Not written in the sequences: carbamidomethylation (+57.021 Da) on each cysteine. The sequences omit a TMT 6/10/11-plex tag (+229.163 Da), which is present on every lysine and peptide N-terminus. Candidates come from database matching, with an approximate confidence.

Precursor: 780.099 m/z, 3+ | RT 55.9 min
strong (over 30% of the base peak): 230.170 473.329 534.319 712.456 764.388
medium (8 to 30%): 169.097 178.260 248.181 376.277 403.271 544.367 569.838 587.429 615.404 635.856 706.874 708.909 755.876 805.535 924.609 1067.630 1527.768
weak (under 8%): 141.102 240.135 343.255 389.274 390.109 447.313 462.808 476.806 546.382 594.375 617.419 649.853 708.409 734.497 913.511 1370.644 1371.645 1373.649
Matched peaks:
| m/z | ion |
|---|---|
| 376.28 | y1 |
| 473.33 | y2 |
| 544.37 | y3 |
| 615.40 | y4 |
| 712.46 | y5 |
| 587.43 | b1 |
| 734.50 | b2 |
| 805.54 | b3 |
| 403.27 | b3^2 |
| 476.81 | b4^2 |
| 1067.63 | b5 |
| 534.32 | b5^2 |
| 569.84 | b6^2 |
| 649.85 | b7^2 |
| 706.87 | b8^2 |
| 1527.77 | b9 |
| 764.39 | b9^2 |
| 755.88 | b9-NH3^2 |
| 141.10 | int(PA-CO) |
| 169.10 | int(PA) |
| 240.14 | int(PAA) |
| 390.11 | int(CND) |
| 230.17 | cleaved tag |
Candidates: {"KFAFDACNDVPAAPK": "confident, 99%"}
Chemical formula: C98[13C]12H171N22[15N]3O28S | Calculated monoisotopic mass: 2337.2760 Da | Intensity explained: 77% | Bonds covered: 14 of 14 | Measured neutral mass: 2337.275 Da | Order taken from the database: none

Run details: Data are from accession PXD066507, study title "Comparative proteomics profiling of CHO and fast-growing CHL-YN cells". Sample: Cricetulus griseus. Protease for the digest: trypsin. The fragmentation method was HCD, and the measurements were made on Orbitrap Fusion Lumos.